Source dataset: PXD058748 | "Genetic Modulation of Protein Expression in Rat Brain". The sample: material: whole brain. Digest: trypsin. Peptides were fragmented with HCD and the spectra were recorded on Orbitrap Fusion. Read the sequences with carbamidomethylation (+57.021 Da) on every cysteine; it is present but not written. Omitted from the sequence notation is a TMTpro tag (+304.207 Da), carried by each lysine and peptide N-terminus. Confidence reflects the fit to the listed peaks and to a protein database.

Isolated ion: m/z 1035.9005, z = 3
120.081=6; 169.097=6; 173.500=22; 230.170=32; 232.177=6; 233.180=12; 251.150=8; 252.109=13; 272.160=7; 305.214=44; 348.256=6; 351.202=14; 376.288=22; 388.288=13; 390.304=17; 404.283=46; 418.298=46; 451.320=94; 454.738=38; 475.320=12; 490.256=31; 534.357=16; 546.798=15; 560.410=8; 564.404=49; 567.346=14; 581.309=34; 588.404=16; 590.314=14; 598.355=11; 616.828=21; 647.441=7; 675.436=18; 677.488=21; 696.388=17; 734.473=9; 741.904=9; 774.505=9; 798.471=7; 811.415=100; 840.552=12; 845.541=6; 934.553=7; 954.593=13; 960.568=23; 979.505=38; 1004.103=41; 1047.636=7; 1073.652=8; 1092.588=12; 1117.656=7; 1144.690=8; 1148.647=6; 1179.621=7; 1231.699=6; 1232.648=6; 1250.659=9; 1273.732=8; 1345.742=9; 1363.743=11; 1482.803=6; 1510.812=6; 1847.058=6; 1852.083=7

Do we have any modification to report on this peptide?
No, nothing to report.

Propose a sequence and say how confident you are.
VYEDPALSAIFLHNNYNYILK
ID confidence: firm, 99%
Close rivals: -

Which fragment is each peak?
y(1) = 451.320 | y(2) = 564.404 | y(3) = 677.488 | y(4) = 840.552 | y(5) = 954.593 | y(6) = 1117.656 | y(7) = 1231.699 | y(8) = 1345.742 | y(9) = 1482.803 | y(9) 2+ = 741.904 | b(1) = 404.283 | b(2) = 567.346 | b(3) = 696.388 | b(4) = 811.415 | b(6) = 979.505 | b(7) = 1092.588 | b(8) = 1179.621 | b(9) = 1250.659 | b(10) = 1363.743 | b(11) = 1510.812 | b(9)-H2O = 1232.648 | a(1) = 376.288 | int(PA) = 169.097 | int(LH) = 251.150 | int(HN) = 252.109 | int(ALS) = 272.160 | imm. F = 120.081 | tag ion = 305.214

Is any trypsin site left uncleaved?
Missed cleavages: none.

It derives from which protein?
Exocyst complex component 7 (Exoc7, O54922), residues 484 to 504.

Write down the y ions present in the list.
y1, y2, y3, y4, y5, y6, y7, y8 and y9.